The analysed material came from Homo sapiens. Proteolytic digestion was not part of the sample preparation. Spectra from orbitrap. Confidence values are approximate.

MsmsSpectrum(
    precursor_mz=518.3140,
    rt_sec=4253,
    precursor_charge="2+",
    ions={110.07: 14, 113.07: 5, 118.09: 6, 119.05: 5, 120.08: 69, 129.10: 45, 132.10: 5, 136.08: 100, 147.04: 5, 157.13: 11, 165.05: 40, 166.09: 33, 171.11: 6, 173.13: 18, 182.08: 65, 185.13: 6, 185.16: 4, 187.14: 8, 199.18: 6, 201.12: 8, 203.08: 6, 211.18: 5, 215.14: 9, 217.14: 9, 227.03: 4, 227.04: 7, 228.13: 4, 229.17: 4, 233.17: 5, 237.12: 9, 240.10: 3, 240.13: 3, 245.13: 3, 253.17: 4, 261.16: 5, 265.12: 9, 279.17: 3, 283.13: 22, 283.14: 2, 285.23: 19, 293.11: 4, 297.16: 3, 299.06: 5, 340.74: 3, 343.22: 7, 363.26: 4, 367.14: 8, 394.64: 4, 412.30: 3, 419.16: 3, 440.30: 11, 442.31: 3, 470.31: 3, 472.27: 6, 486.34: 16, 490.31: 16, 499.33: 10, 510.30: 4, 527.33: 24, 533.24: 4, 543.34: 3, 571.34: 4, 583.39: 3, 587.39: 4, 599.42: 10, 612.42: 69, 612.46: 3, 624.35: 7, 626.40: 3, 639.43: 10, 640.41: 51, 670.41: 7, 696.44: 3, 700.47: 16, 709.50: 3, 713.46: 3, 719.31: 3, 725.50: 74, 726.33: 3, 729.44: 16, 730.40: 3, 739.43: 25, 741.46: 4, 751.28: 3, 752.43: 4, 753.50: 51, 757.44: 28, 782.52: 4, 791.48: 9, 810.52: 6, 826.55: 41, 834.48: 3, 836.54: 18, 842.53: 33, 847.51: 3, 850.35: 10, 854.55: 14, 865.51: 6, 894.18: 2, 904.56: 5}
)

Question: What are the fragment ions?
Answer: 136.08 (Y immonium), 171.11 (b2), 182.08 (y1), 265.12 (y2-H2O), 283.13 (y2), 412.30 (a4), 440.30 (b4), 470.31 (internal-LLRS), 499.33 (a5), 510.30 (b5-NH3), 527.33 (b5), 612.42 (a6), 640.41 (b6), 725.50 (a7), 752.43 (y6), 753.50 (b7), 826.55 (a8), 836.54 (b8-H2O), 847.51 (y7-H2O), 854.55 (b8), 865.51 (y7)

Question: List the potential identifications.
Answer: GLLRSILTY [99%]

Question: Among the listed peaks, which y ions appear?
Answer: y1, y2, y6 and y7.

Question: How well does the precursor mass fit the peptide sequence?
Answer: Referenced to the computed m/z of 518.3135, the error is +1.0 ppm.

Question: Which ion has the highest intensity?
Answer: Peak at m/z 136.08, assigned Y immonium: the immonium ion of tyrosine.

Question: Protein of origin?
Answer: Nucleolar pre-ribosomal-associated protein 1 (URB1, O60287), residues 2057 to 2065.